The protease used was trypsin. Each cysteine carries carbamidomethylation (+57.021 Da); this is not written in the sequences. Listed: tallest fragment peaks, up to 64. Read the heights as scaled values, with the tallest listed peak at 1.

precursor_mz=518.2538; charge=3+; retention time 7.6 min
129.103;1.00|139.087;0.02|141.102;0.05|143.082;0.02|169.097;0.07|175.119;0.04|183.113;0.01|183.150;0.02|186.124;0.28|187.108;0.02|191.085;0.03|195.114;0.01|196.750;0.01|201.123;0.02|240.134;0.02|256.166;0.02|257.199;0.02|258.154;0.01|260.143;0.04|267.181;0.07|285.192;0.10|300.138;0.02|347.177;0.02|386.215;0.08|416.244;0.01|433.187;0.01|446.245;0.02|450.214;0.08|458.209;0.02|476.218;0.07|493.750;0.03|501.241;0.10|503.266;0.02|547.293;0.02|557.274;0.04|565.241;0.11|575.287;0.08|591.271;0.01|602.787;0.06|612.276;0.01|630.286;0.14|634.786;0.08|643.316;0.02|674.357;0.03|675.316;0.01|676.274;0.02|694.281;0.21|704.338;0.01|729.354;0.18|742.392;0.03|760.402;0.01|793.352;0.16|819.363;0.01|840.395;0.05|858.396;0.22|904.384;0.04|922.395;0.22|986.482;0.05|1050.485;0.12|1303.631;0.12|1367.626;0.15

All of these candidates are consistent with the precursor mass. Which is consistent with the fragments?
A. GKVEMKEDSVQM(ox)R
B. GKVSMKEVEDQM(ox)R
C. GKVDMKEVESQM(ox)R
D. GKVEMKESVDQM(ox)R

Option: B; peptide: GKVSMKEVEDQM(ox)R. Looking at matched b and y ions, we get 6 for A, 14 for B, 6 for C and 7 for D.

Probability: 0.99
Identified fragments:
186.124  b2
922.395  y7
858.396  y7-CH4SO
694.281  y5
729.354  y6-CH4SO
793.352  y6
1367.626  y11
630.286  y5-CH4SO
1050.485  y8
1303.631  y11-CH4SO
565.241  y4
285.192  b3
501.241  y4-CH4SO
450.214  y3
634.786  y10²⁺
386.215  y3-CH4SO
267.181  b3-H2O
476.218  internal SMKE
169.097  b2-NH3
602.787  y10-CH4SO²⁺
260.143  internal MK
175.119  y1
904.384  y7-H2O
742.392  b7-H2O
187.108  internal VS
446.245  internal KVSM
347.177  internal SMK
676.274  y5-H2O
257.199  a3
503.266  b5
258.154  y2-CH4SO
760.402  b7
591.271  y9²⁺
433.187  y3-NH3
675.316  y11-H2O²⁺